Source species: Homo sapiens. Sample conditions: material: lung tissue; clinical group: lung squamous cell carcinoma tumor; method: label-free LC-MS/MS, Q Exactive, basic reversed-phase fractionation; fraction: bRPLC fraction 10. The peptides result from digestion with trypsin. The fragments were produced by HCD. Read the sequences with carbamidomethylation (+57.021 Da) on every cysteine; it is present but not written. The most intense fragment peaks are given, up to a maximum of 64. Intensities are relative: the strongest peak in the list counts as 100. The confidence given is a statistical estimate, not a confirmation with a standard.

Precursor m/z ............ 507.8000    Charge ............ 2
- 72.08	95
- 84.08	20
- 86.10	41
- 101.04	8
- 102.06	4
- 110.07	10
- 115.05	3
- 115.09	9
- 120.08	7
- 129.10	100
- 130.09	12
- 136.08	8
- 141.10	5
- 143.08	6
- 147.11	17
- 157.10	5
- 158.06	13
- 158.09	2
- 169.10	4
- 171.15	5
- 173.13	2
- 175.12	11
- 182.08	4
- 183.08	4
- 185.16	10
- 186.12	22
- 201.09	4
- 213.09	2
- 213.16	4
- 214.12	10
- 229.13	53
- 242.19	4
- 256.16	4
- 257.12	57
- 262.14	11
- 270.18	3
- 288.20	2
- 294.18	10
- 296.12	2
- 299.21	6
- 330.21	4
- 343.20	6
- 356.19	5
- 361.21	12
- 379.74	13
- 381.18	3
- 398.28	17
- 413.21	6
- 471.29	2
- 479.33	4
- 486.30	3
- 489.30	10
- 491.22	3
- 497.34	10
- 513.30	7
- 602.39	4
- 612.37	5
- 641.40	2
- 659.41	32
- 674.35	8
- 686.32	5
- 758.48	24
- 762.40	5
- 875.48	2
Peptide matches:
1. [Carbamyl]-GGVVGIKVDK (prob. 0.99)
Molecular formula: C44H79N13O14
Calculated monoisotopic mass: 1013.5869 Da
Error: -1.5 ppm
Bond coverage: 9 of 9
Protein: Fructose-bisphosphate aldolase A (ALDOA, P04075)
Location: 102-111
Precursor neutral mass: 1013.585 Da
Order not fixed by the main ion series: none
Annotation:
y1-H2O+	129.10
immonium V	72.08
b3+	257.12
a3+	229.13
immonium L/I	86.10
y6+	659.41
y7+	758.48
immonium K-NH3	84.08
internal-VGIK	398.28
y1+	147.11
y7++	379.74
b2+	158.06
y3+	361.21
y1-NH3+	130.09
y2+	262.14
y4+	489.30
b1+	101.04
y3-H2O+	343.20
internal-GIK	299.21
b5+	413.21
internal-GV	157.10
b4+	356.19
internal-IK	242.19
y6++	330.21
internal-GVV	256.16
y5+	602.39
internal-VGI	270.18
y4-H2O+	471.29
y6-H2O+	641.40